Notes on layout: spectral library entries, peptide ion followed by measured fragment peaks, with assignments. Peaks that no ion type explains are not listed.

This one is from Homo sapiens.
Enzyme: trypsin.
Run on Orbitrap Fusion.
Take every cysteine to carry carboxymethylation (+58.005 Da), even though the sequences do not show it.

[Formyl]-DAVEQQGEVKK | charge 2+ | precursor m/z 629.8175
129.102=43 [y1-H2O]
130.086=13 [y1-NH3]
147.112=31 [y1]
148.114=7 [y1 M+1]
187.072=8 [a2]
215.066=12 [b2]
229.119=13 [int VE]
275.208=26 [y2]
286.140=35 [a3]
314.135=57 [b3]
374.278=11 [y3]
443.180=29 [b4]
464.252=22 [y8-H2O(2+)]
473.255=13 [y8(2+)]
522.789=15 [y9(2+)]
554.220=10 [b5-NH3]
558.302=13 [y10(2+)]
560.344=38 [y5]
671.374=24 [y6-NH3]
688.398=25 [y6]
798.445=10 [y7-H2O]
799.442=25 [y7-NH3]
816.461=32 [y7]
927.492=24 [y8-H2O]
945.505=100 [y8]
Posterior probability: 90%

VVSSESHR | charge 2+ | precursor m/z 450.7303
110.071=6 [immonium H]
112.087=1 [immonium R-NH3]
158.093=2 [y1-NH3]
159.113=1 [int VS-CO]
171.149=55 [a2]
175.072=2 [int SS]
175.119=28 [y1]
187.108=3 [int VS]
199.144=15 [b2]
225.099=1 [int SH]
295.151=2 [y2-NH3]
308.147=2 [y5(2+)]
312.179=2 [y2]
342.658=2 [y6-H2O(2+)]
351.664=5 [y6(2+)]
382.184=1 [y3-NH3]
392.193=2 [y7-H2O(2+)]
399.212=12 [y3]
401.195=2 [y7(2+)]
528.255=7 [y4]
615.289=13 [y5]
684.310=5 [y6-H2O]
685.298=7 [y6-NH3]
702.321=100 [y6]
801.391=14 [y7]
Posterior probability: 99%

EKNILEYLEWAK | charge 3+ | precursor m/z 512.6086
129.102=35 [y1-H2O]
130.086=22 [y1-NH3]
136.076=100 [immonium Y]
147.113=42 [y1]
159.093=27 [immonium W]
218.150=19 [y2]
240.136=24 [b2-H2O]
243.135=20 [b4(2+)]
404.232=65 [y3]
467.264=47 [b4-H2O]
485.277=19 [b4]
515.264=17 [y4-H2O]
533.273=67 [y4]
535.247=16 [int EYLE]
646.361=63 [y5]
709.397=19 [b6-H2O]
809.429=49 [y6]
920.452=17 [y7-H2O]
938.471=39 [y7]
939.470=43 [y7 M+1]
Posterior probability: 99%